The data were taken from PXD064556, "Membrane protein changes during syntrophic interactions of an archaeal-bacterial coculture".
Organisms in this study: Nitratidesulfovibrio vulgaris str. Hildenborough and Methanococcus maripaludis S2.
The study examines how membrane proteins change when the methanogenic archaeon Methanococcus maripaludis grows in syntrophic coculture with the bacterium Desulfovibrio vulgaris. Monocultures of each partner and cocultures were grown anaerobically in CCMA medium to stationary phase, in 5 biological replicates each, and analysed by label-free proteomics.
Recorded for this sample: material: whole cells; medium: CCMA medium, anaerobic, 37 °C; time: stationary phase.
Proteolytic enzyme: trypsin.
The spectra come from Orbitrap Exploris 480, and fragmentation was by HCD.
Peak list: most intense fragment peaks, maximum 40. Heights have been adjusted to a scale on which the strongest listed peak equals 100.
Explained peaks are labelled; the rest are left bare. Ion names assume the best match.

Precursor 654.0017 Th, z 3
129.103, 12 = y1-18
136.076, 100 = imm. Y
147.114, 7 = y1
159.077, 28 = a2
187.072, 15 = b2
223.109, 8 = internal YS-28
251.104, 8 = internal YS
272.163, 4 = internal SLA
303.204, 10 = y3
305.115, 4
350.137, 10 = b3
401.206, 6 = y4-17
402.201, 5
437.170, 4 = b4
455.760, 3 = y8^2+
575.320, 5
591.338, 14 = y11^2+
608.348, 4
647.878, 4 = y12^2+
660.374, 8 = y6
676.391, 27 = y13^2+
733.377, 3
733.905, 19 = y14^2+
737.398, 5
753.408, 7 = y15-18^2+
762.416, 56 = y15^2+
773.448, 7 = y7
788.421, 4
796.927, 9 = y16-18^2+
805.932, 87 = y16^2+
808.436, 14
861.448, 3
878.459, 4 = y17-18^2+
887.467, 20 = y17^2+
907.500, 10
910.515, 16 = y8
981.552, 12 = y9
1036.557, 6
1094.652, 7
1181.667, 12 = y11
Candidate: DAYSGN[Deamidated]GISLAHINKDGVK (prob. 99%)
Chemical formula: C84H134N24O30
Monoisotopic mass: 1958.9698 Da
Intensity explained: 88%
Bond coverage: 13 of 18
Protein's organism: Methanococcus maripaludis